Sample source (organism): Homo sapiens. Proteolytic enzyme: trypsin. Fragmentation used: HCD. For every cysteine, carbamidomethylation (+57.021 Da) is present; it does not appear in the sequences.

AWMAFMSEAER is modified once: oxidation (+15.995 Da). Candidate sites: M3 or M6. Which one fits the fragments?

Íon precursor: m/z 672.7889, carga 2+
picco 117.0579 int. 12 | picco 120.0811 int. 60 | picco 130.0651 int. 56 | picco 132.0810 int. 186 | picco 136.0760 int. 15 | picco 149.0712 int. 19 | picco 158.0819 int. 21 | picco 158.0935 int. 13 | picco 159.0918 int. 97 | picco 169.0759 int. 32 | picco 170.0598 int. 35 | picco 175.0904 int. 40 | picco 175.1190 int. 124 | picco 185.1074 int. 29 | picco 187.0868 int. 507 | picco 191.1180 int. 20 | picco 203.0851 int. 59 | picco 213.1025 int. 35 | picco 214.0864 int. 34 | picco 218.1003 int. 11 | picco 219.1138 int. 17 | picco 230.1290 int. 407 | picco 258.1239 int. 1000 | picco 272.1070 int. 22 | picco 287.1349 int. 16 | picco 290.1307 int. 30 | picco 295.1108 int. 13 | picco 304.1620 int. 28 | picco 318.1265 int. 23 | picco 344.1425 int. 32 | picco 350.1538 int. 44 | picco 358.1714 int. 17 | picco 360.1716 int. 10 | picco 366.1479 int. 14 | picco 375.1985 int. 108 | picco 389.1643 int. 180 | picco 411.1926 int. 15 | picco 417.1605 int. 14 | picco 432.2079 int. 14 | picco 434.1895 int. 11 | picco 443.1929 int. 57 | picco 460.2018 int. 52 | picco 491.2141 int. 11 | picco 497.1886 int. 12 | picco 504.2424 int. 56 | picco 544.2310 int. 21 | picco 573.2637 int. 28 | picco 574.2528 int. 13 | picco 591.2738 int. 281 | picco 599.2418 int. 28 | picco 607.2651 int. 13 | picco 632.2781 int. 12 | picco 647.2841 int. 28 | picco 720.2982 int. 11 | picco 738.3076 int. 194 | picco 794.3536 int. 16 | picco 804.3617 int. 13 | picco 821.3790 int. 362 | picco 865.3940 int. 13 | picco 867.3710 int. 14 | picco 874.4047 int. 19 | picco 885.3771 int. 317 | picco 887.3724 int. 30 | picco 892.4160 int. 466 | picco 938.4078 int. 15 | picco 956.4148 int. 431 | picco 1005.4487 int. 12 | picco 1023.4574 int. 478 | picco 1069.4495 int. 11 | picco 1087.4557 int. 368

The ion evidence from y6 at 738.3076, y7 at 885.3771 and y8 at 956.4148 matches a modified M6 and not a modification on M3. The modification is placed on M6, which gives AWMAFM[+15.9949]SEAER.

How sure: 99%
Peak annotations: immonium F at 120.0811, y1-NH3 at 158.0935, immonium W at 159.0918, int. MA-CO at 175.0904, y1 at 175.1190, int. AF-CO at 191.1180, int. MA at 203.0851, int. AF at 219.1138, a2 at 230.1290, b2 at 258.1239, y2-NH3 at 287.1349, int. WM-CO at 290.1307, int. FM[+15.9949] at 295.1108, y2 at 304.1620, int. WM at 318.1265, int. MAF at 350.1538, y3-NH3 at 358.1714, int. AFM[+15.9949] at 366.1479, y3 at 375.1985, b3 at 389.1643, y7-CH4SO^2 at 411.1926, int. SEAE at 417.1605, a4 at 432.2079, y7-H2O^2 at 434.1895, y7^2 at 443.1929, b4 at 460.2018, int. MAFM[+15.9949] at 497.1886, y4 at 504.2424, y9^2 at 544.2310, y5-H2O at 573.2637, y5-NH3 at 574.2528, y5 at 591.2738, b5 at 607.2651, y6-H2O at 720.2982, y6 at 738.3076, y7-CH4SO at 821.3790, y7-H2O at 867.3710, y7 at 885.3771, y8-CH4SO at 892.4160, y8-H2O at 938.4078, y8 at 956.4148, y9-CH4SO at 1023.4574, y9-H2O at 1069.4495, y9 at 1087.4557